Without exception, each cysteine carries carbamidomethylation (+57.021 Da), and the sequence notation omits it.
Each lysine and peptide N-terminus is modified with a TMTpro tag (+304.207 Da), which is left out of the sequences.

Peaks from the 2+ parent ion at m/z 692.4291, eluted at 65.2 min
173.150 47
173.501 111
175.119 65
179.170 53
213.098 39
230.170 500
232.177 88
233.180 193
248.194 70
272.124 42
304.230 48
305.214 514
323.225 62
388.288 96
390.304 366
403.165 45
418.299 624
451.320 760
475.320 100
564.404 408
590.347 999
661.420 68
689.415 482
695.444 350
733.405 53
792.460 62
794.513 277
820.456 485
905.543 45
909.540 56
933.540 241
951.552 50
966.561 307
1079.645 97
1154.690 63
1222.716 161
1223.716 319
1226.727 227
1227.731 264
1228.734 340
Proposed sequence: IGDVMLK
Estimated confidence: confident
PTMs: only the fixed ones | Precursor error: -1.2 ppm | Share of listed intensity explained: 68% | Bond coverage: 6 of 6 | Organism: Rattus norvegicus | Measured neutral mass: 1382.844 Da | Order taken from the database: none
Ion assignments:
272.124 → int(GDV)
305.214 → whole tag
390.304 → a1
403.165 → int(GDVM)
418.299 → b1
451.320 → y1
475.320 → b2
564.404 → y2
590.347 → b3
661.420 → a4
689.415 → b4
695.444 → y3
792.460 → a5
794.513 → y4
820.456 → b5
905.543 → a6
909.540 → y5
933.540 → b6
966.561 → y6

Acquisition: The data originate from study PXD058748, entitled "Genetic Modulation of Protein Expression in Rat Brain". This one is from Rattus norvegicus. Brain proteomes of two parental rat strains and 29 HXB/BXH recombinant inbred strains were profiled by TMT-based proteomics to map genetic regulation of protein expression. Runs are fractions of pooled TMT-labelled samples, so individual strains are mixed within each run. The sample: material: whole brain. Proteolytic enzyme: trypsin. Fragment spectra were generated by HCD and measured on Orbitrap Fusion.